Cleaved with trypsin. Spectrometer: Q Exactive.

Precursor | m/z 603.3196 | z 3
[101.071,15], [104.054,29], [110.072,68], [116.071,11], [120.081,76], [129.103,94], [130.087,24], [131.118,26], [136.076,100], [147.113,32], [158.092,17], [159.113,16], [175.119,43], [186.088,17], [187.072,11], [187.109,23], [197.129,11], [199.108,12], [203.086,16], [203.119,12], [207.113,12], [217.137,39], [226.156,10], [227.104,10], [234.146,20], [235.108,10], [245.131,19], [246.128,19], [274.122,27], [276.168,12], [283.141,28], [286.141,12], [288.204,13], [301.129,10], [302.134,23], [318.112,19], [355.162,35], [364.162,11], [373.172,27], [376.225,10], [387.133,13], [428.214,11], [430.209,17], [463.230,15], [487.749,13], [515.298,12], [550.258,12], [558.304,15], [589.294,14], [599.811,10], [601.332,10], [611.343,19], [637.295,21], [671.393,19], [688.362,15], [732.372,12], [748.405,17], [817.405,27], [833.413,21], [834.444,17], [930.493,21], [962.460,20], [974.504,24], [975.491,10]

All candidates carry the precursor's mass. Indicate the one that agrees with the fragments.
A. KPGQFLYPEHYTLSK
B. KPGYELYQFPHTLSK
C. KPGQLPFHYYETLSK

KPGQFLYPEHYTLSK, listed as A. b and y ions matched to peaks: 10 for A, 4 for B and 3 for C.

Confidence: 99%
Ion assignments: {"immonium Q": 101.071, "immonium H": 110.072, "immonium F": 120.081, "y1-H2O": 129.103, "y1-NH3": 130.087, "immonium Y": 136.076, "y1": 147.113, "b2": 226.156, "y2": 234.146, "int. PGQ": 283.141, "int. PEH": 364.162, "int. PGQF": 430.209, "y8^2+": 487.749, "b5": 558.304, "y5": 611.343, "b6": 671.393, "y6": 748.405, "b7": 834.444, "y8": 974.504}